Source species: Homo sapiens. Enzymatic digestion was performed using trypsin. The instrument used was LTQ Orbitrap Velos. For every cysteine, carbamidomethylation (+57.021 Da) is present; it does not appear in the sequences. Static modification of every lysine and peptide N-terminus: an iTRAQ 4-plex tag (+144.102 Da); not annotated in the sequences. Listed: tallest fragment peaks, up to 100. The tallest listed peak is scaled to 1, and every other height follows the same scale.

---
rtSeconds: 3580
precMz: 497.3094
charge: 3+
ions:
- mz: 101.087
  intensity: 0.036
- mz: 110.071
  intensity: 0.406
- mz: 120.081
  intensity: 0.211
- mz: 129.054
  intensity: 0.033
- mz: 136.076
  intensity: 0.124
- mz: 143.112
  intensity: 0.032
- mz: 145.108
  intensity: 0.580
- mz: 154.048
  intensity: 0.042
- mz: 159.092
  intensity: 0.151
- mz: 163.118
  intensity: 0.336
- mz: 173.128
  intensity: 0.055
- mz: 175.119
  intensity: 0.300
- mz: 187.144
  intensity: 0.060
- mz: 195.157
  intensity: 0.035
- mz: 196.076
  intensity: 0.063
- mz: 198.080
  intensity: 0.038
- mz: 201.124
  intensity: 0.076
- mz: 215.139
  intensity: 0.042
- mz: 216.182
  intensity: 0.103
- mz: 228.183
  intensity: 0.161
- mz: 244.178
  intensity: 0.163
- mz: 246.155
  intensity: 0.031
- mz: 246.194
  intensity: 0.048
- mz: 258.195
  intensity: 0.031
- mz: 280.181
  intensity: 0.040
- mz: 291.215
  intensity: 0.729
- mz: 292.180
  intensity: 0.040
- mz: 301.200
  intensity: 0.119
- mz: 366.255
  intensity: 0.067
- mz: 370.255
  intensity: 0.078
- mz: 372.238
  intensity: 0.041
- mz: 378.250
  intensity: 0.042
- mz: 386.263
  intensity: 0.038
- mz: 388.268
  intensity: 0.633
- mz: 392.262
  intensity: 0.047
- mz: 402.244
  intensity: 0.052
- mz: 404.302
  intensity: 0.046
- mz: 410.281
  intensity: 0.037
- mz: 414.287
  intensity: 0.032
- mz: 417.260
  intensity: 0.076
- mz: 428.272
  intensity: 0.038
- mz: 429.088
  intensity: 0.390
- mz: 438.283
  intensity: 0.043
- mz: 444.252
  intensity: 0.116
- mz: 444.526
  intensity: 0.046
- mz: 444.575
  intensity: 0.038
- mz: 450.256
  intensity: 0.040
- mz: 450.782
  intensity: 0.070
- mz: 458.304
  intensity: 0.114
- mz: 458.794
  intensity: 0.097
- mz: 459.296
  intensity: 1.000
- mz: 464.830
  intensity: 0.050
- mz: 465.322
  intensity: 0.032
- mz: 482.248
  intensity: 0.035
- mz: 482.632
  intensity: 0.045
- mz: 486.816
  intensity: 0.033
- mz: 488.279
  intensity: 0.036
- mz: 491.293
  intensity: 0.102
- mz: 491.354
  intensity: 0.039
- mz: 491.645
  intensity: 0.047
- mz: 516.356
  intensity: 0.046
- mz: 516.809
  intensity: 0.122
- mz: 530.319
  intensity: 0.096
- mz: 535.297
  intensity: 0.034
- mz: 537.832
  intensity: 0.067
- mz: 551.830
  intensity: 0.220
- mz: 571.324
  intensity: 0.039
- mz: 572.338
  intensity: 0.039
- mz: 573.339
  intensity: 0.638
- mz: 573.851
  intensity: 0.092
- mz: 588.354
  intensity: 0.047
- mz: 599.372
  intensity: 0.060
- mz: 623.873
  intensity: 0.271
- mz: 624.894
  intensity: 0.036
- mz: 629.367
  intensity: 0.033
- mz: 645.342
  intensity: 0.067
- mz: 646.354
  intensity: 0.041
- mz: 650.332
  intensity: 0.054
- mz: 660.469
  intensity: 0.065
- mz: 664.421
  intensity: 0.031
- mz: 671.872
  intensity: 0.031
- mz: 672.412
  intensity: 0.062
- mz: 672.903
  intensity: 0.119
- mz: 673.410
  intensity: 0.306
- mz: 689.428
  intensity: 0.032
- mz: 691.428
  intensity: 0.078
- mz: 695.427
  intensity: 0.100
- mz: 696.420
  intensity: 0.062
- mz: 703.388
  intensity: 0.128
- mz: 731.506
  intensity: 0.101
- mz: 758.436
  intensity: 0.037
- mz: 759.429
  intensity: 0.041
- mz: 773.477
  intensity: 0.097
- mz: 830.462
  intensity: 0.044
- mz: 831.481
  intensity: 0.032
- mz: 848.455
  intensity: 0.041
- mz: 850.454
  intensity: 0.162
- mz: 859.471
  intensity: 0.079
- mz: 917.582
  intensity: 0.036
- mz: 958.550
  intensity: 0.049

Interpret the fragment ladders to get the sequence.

Taking the precursor at m/z 497.3094 with its charge of 3+, we get a neutral mass of 1488.906 Da.

Start at 19.018 (water plus a proton) and follow the y series from the C-terminus:
y1 291.215: +272.197 = K(+144.10)
y2 388.268: +97.053 = P
y3 660.469: +272.201 = K(+144.10)
y4 731.506: +71.037 = A
y5 917.582: +186.076 = W
Delta (MH+ - last y): 572.33 = an unassigned stretch

b series from the N-terminal end, starting value H+ (1.007):
b1 244.178: +243.171 = V with the terminal +144.10
b3 458.304: +214.126 = a gap that may be L/I + T (this step gives no order)
b4 573.339: +115.035 = D
b6 830.462: +257.123 = a gap that may be A + W (this step gives no order)
Subtracting water and the last b ion from MH+: 641.44 = an unassigned stretch

Putting the steps together: V[gap 214.126]DWAKPK. This is not a full sequence.

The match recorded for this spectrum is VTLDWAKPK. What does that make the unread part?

TL accounts for the 214.126 gap (calc. 214.132).
Whole peptide: calculated 1488.903 Da, measured 1488.906.

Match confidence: 99%
Ion assignments:
y1	291.215
y2	388.268
y3	660.469
y4	731.506
y4²⁺	366.255
y5	917.582
y5²⁺	459.296
y6²⁺	516.809
y8²⁺	623.873
b1	244.178
b3	458.304
b4	573.339
b6	830.462
b7²⁺	551.830
y2-H2O	370.255
y5-NH3²⁺	450.782
a1	216.182
int TL-CO	187.144
int TL	215.139
int WAK	530.319
int DWAK	645.342
Imm-W	159.092
intact tag	145.108
int DWAK+i	646.354